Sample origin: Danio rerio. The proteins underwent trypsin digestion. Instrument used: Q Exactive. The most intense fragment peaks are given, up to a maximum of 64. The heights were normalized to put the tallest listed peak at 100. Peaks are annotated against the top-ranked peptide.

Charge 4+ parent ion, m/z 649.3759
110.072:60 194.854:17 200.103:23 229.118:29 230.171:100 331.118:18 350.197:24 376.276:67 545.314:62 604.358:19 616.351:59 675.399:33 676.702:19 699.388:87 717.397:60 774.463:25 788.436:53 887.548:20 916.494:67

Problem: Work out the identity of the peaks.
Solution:
230.171: cleaved tag
699.388: b5-H2O
916.494: b7
376.276: y1
545.314: b3
110.072: immonium H
717.397: b5
616.351: b4
788.436: b6
675.399: y4
229.118: internal VE
774.463: y5
200.103: internal AQ
887.548: y6
604.358: y3

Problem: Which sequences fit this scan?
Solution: (tmt)-ISDATAQIVEVLTHLVANNK(tmt) - 99%